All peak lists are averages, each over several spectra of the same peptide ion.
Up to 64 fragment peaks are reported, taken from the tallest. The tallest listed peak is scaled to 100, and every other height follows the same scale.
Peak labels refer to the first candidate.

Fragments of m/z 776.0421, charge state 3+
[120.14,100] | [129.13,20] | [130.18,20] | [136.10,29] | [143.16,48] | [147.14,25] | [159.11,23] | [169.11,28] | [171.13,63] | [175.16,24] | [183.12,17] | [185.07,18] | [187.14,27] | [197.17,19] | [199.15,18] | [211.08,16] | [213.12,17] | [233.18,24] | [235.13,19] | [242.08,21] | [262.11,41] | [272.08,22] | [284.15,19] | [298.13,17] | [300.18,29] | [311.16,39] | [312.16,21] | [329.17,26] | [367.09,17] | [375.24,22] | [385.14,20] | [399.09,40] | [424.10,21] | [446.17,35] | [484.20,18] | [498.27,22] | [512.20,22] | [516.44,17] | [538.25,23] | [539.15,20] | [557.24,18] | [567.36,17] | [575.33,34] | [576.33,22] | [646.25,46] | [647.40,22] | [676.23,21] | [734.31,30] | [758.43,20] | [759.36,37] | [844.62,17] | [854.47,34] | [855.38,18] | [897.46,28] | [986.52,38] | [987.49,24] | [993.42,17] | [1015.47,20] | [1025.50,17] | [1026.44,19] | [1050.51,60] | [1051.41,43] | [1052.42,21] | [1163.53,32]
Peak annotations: 120.14 -> imm(F) | 129.13 -> y1-H2O | 143.16 -> a2 | 147.14 -> y1 | 171.13 -> b2 | 242.08 -> b3 | 262.11 -> y2 | 311.16 -> b4-H2O | 329.17 -> b4 | 375.24 -> y3 | 446.17 -> y4 | 557.24 -> y5-H2O | 575.33 -> y5 | 646.25 -> y6 | 647.40 -> y6 iso1 | 759.36 -> y7 | 993.42 -> y9 | 1050.51 -> y10 | 1051.41 -> y10 iso1 | 1163.53 -> b12 or y11
Top hit: AVASISAGN(deam)DEFIGSM(ox)IAEAIDK (0.99)
Formula: C99H160N24O38S; Calculated monoisotopic mass: 2325.1046 Da; Residues the ladder does not order: A1-V2, I5-I13, S15-M16

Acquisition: The sample material stems from Zea mays. Frag. method: HCD. The fragment scans are low resolution (about ±0.5 m/z).